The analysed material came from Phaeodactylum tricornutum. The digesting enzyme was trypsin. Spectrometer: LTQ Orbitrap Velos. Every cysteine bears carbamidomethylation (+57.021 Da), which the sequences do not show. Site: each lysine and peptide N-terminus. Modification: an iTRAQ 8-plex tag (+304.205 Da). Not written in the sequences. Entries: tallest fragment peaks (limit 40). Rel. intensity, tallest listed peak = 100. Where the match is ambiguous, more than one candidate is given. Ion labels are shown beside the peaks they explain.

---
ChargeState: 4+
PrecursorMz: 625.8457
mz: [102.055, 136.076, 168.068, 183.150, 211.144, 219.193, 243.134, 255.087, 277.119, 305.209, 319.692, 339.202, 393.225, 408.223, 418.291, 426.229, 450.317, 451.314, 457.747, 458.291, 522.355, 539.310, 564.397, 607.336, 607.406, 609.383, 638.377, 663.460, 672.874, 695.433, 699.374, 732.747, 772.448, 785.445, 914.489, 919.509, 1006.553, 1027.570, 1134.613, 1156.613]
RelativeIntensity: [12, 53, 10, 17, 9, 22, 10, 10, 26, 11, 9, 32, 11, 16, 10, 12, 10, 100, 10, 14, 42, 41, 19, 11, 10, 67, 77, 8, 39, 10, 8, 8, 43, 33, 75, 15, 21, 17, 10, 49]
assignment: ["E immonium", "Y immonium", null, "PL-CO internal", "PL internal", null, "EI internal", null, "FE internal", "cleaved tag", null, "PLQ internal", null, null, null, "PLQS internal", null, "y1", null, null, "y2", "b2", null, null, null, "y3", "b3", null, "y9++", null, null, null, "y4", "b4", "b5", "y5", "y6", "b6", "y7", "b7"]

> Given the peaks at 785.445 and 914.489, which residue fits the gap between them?
That is a gap of 129.044, so it matches glutamate (E) (residue mass 129.043).

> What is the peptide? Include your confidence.
SFVFEIEPLQSFYSAK
Posterior probability: 99%

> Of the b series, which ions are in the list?
b2, b3, b4, b5, b6 and b7.

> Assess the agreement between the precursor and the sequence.
Expected m/z 625.8450; deviation +1.0 ppm.

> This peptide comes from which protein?
THIF-type NAD/FAD binding fold domain-containing protein (PTTT1_LOCUS51279, A0A8J9TZ03), residues 362 to 377.